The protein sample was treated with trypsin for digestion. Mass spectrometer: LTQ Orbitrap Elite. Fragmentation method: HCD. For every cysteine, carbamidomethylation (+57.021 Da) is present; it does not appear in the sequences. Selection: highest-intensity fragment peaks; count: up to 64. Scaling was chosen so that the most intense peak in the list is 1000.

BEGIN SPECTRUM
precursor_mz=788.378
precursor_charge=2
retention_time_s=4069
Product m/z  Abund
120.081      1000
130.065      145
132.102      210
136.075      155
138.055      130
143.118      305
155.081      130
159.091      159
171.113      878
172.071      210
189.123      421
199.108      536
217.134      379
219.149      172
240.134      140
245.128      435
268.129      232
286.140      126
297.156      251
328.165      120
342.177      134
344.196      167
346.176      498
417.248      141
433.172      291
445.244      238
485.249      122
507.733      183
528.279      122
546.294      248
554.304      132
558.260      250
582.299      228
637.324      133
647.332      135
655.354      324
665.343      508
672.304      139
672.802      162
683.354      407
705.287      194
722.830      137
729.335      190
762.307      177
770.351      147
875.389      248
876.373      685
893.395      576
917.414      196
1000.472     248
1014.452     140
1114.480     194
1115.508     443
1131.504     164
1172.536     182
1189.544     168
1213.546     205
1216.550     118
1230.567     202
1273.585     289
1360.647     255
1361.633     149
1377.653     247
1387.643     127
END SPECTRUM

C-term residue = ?
Leucine or isoleucine, i.e. L/I.

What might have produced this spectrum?
TPFVTHPGYDTGNGI [confident, 99%]

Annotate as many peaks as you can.
mz,ion
132.10,y1
189.12,y2
893.40,y9
1131.50,y11
1230.57,y12
1377.65,y13
199.11,b2
346.18,b3
445.24,b4
546.29,b5
683.35,b6
1000.47,b9
1115.51,b10
558.26,b10^2
1216.55,b11
1273.59,b12
1387.64,b13
722.83,b14^2
286.14,y3-17
342.18,y4-18
875.39,y9-18
876.37,y9-17
1114.48,y11-17
1213.55,y12-17
729.34,y14-17^2
328.17,b3-18
528.28,b5-18
665.34,b6-18
171.11,a2
417.25,a4
655.35,a6
155.08,int PG
172.07,int GN
217.13,int PF-28
245.13,int PF
344.20,int PFV
433.17,int PGYD
485.25,int FVTH
120.08,F immonium
136.08,Y immonium

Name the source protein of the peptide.
Fibronectin (FN1, P02751), residues 2111 to 2125.

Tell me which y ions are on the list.
y1, y2, y9, y11, y12 and y13.